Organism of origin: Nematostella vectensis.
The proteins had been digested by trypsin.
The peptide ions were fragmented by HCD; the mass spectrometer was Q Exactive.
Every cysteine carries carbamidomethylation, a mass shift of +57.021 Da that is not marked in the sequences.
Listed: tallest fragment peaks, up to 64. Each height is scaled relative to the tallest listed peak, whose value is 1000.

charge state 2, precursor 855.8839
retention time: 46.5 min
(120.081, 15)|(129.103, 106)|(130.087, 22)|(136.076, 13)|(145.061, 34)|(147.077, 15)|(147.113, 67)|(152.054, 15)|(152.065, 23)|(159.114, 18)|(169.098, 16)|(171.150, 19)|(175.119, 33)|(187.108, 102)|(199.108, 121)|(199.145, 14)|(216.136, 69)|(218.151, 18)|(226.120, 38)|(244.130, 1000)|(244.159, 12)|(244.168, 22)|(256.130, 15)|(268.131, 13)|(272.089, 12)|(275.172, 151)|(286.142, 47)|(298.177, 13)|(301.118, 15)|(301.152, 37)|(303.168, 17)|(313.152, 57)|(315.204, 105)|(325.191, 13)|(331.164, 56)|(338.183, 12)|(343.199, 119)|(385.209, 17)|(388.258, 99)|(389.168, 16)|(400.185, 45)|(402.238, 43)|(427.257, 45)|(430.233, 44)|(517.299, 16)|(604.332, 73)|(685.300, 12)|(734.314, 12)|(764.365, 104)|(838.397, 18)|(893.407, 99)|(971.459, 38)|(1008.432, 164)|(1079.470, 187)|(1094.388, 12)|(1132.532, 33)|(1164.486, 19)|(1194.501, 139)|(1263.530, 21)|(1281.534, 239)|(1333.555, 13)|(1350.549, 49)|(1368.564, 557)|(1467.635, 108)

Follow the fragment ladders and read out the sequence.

In neutral form, the 2+ precursor at m/z 855.8839 has a mass of 1709.753 Da.

The y series is read from the C-terminus and starts from water plus a proton (19.018):
y1 147.113: +128.095 = K
y2 218.151: +71.038 = A
y3 275.172: +57.021 = G
y4 388.258: +113.086 = L/I
y5 517.299: +129.041 = E
y6 604.332: +87.033 = S
y7 764.365: +160.033 = C(+57.02)
y8 893.407: +129.042 = E
y9 1008.432: +115.025 = D
y10 1079.470: +71.038 = A
y11 1194.501: +115.031 = D
y12 1281.534: +87.033 = S
y13 1368.564: +87.030 = S
y14 1467.635: +99.071 = V
What remains between the final y ion and the whole peptide (MH+)? 243.13 = a gap (could be D + K, or R + S, in either order)

b series, read from the N-terminus, starting from a proton (1.007):
b2 145.061: +144.054 = a gap (could be G + S, in either order)
b3 244.130: +99.069 = V
b4 343.199: +99.069 = V
b5 430.233: +87.034 = S

Reading, N- to C-terminus: {144.054}VVSSDADECSELGAK (unresolved stretches are given as masses). Read L as L or I.

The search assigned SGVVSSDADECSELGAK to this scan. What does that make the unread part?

- SG: calculated 144.053, observed 144.054
Total: 1709.741 Da calculated, 1709.753 Da from the precursor.

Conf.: 99%
Fragment assignments: {"129.103": "y1-H2O", "130.087": "y1-NH3", "145.061": "b2", "147.113": "y1", "159.114": "VS-CO internal", "169.098": "VS-H2O internal", "171.150": "VV-CO internal", "187.108": "VS internal", "199.145": "VV internal", "216.136": "a3", "218.151": "y2", "226.120": "b3-H2O", "244.130": "b3", "275.172": "y3", "315.204": "a4", "325.191": "b4-H2O", "343.199": "b4", "388.258": "y4", "389.168": "VSSD internal", "402.238": "a5", "430.233": "b5", "517.299": "y5", "604.332": "y6", "734.314": "y14++", "764.365": "y7", "893.407": "y8", "1008.432": "y9", "1079.470": "y10", "1194.501": "y11", "1263.530": "y12-H2O", "1281.534": "y12", "1350.549": "y13-H2O", "1368.564": "y13", "1467.635": "y14"}